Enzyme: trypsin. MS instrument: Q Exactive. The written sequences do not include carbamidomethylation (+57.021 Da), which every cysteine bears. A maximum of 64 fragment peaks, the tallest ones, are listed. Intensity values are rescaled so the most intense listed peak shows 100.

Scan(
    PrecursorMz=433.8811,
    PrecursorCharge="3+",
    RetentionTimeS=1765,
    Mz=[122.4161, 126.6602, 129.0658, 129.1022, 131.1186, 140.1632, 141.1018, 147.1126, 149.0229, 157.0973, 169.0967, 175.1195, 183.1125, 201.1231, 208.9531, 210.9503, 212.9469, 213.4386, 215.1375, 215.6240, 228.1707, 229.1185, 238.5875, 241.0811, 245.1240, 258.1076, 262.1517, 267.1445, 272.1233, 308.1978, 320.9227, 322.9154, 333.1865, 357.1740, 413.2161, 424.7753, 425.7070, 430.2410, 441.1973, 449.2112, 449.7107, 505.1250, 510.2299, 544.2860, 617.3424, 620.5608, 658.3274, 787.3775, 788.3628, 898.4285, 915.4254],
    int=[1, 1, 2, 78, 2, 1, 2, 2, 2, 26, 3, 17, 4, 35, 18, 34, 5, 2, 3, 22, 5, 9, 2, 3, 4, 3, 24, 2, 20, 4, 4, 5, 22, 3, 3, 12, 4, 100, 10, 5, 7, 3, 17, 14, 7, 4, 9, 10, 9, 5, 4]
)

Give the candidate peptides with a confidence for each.
GVDLQENNPASR
Certainty: 99%
Lower-ranked matches: none

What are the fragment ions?
| m/z | ion |
|---|---|
| 430.2410 | y4 |
| 129.1022 | a2 |
| 201.1231 | internal DL-CO |
| 157.0973 | b2 |
| 262.1517 | y2 |
| 333.1865 | y3 |
| 215.6240 | y4++ |
| 272.1233 | b3 |
| 175.1195 | y1 |
| 544.2860 | y5 |
| 787.3775 | y7 |
| 229.1185 | internal DL |
| 658.3274 | y6 |
| 449.7107 | y8-NH3++ |
| 449.2112 | y8-H2O++ |
| 245.1240 | y2-NH3 |
| 915.4254 | y8 |
| 413.2161 | y4-NH3 |
| 169.0967 | internal PA |
| 258.1076 | internal QE |
| 141.1018 | internal PA-CO |